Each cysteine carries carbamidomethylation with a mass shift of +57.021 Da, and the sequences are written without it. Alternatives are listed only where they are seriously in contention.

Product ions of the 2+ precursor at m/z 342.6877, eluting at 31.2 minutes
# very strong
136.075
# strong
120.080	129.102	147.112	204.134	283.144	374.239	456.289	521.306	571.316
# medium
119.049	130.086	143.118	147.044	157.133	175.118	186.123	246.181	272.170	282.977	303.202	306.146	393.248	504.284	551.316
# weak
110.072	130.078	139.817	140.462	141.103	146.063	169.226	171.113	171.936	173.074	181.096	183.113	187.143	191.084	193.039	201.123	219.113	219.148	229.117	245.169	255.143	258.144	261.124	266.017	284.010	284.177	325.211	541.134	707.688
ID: YFAVGK
Conf.: 99%
Close rivals: nothing close
Modified residues: none
Molecular formula: C34H49N7O8
Intensity explained: 63%
Protein match: Methionine synthase (MTR, Q99707)
Residues: 1227-1232
Measured neutral mass: 683.361 Da
Marked peaks:
imm F: 120.080
y1-H2O: 129.102
y1-NH3: 130.086
imm Y: 136.075
internal AV-CO: 143.118
y1: 147.112
internal AV: 171.113
y2-H2O: 186.123
y2: 204.134
internal FA: 219.113
a2: 283.144
y3: 303.202
y4: 374.239
y5-NH3: 504.284
y5: 521.306

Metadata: Material from Homo sapiens was analysed. Proteins were proteolysed with trypsin. The experiment used HCD for fragmentation.